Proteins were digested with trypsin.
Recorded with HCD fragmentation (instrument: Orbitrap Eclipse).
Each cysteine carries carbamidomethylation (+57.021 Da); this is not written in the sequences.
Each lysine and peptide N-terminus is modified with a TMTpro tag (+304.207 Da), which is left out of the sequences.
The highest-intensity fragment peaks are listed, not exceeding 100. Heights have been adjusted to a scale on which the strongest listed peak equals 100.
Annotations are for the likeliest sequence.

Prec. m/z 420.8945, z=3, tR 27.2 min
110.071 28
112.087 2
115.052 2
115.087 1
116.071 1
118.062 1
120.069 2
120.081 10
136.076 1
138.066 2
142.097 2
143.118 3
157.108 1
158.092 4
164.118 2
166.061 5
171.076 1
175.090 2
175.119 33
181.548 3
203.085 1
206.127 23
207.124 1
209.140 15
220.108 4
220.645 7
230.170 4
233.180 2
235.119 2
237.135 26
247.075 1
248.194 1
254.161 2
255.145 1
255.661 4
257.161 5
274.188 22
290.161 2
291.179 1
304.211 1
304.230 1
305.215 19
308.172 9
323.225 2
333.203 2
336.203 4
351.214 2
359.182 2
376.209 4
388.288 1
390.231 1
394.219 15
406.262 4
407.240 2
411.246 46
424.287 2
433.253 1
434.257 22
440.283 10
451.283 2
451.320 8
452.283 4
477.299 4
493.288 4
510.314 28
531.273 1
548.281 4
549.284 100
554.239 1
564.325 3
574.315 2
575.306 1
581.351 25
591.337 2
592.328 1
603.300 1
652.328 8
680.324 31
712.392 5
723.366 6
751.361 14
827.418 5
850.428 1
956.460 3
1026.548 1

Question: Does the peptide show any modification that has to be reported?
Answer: None.

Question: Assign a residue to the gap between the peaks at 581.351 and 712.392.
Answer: The residue mass of methionine (M) is 131.040, which matches the gap of 131.041.

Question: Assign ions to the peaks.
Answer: 110.071 (immonium H); 112.087 (immonium R-NH3); 157.108 (y1-H2O); 158.092 (y1-NH3); 175.090 (int. MA-CO); 175.119 (y1); 203.085 (int. MA); 206.127 (y3^2); 209.140 (int. VH-CO); 237.135 (int. VH); 247.075 (int. DM); 255.661 (y4^2); 257.161 (y2-NH3); 274.188 (y2); 291.179 (y5^2); 305.215 (cleaved tag); 308.172 (int. AVH); 336.203 (int. VHV); 394.219 (y3-NH3); 406.262 (a1); 407.240 (int. AVHV); 411.246 (y3); 434.257 (b1); 493.288 (y4-NH3); 510.314 (y4); 531.273 (b2-H2O); 549.284 (b2); 564.325 (y5-NH3); 581.351 (y5); 652.328 (a3); 680.324 (b3); 712.392 (y6); 723.366 (a4); 751.361 (b4); 827.418 (y7); 850.428 (b5)

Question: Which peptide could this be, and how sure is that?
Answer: EDMAVHVR
Match confidence: firm, 99%

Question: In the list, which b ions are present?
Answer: b1, b2, b3, b4 and b5.